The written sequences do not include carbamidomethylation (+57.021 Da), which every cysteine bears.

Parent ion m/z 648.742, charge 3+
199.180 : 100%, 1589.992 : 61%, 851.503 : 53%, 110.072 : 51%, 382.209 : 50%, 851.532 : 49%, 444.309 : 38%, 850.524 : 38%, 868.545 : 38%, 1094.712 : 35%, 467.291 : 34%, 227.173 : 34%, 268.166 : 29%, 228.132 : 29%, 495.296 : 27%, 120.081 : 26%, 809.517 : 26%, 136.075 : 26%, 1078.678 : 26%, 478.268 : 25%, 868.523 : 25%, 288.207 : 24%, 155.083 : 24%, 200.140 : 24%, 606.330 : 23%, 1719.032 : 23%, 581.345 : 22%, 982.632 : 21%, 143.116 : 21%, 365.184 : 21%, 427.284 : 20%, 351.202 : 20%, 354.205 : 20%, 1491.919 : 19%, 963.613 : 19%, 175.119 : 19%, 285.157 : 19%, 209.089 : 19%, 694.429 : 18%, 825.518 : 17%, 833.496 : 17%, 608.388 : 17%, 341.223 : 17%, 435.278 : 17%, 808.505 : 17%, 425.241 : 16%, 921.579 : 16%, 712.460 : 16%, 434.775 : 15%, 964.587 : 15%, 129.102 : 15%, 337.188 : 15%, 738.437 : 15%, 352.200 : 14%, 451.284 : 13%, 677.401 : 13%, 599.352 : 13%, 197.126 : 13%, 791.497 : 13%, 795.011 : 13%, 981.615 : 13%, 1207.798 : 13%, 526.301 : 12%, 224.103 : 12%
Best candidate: ILEPGLNILIPVLDRIR
Probability correct: 99%
PTMs: none
Formula: C90H158N24O23
Taxon: Bos taurus
Fragment assignments:
| m/z | ion |
|---|---|
| 175.119 | y1 +R |
| 288.207 | y2 +I |
| 444.309 | y3 +R |
| 868.545 | y7 |
| 434.775 | y7^2 |
| 981.615 | y8 +I |
| 1094.712 | y9 +L |
| 1207.798 | y10 +I |
| 1491.919 | y13 +GLN |
| 795.011 | y14^2 +P |
| 227.173 | b2 +IL |
| 427.284 | y3-NH3 |
| 850.524 | y7-H2O |
| 851.503 | y7-NH3 |
| 963.613 | y8-H2O |
| 964.587 | y8-NH3 |
| 833.496 | b8-NH3 |
| 199.180 | a2 |
| 268.166 | internal PGL |
| 285.157 | internal GLN |
| 341.223 | internal LNI |
| 382.209 | internal PGLN |
| 425.241 | internal PVLD |
| 495.296 | internal PGLNI |
| 581.345 | internal PVLDR |
| 694.429 | internal PVLDRI |
| 435.278 | y7^2 iso1 |

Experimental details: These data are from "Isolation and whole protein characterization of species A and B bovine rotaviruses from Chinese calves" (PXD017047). Organism of origin: Bos taurus. The digestion used trypsin. Instrument used: TripleTOF 5600.